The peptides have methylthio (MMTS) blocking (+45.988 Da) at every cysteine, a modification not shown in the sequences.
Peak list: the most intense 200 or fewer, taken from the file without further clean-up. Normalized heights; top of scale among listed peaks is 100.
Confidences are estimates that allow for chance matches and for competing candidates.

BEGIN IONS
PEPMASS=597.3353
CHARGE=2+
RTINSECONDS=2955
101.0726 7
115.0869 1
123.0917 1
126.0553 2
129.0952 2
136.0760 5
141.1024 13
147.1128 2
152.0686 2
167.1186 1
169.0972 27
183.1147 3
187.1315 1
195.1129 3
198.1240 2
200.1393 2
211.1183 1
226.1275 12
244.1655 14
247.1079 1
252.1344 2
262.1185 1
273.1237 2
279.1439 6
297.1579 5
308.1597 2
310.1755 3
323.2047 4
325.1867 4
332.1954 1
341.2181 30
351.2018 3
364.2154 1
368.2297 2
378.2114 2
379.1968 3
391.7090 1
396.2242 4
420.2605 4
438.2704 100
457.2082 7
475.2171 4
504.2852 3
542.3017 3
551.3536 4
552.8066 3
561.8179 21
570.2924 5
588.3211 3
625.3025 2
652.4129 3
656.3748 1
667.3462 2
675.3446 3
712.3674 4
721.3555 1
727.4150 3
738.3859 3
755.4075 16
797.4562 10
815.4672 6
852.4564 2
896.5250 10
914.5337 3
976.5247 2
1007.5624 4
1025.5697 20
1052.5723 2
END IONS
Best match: APQ(-nh3)VYTIPPPK, 0.40
Fragment matches:
mz,ion
147.1128,y1+
244.1655,y2+
341.2181,y3+
438.2704,y4+
551.3536,y5+
815.4672,y7+
914.5337,y8+
1025.5697,y9+
561.8179,y10++
169.0972,b2+
379.1968,b4+
420.2605,y4-H2O+
797.4562,y7-H2O+
896.5250,y8-H2O+
1007.5624,y9-H2O+
504.2852,y9-H2O++
552.8066,y10-H2O++
262.1185,b3-H2O+
625.3025,b6-H2O+
738.3859,b7-H2O+
141.1024,a2+
252.1344,a3+
351.2018,a4+
588.3211,prec-H2O++
167.1186,internal PP-CO
195.1129,internal PP
308.1597,internal PQ(-nh3)V
475.2171,internal Q(-nh3)VYT
136.0760,imm Y

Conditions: Digested with trypsin. The data come from LTQ Orbitrap Elite.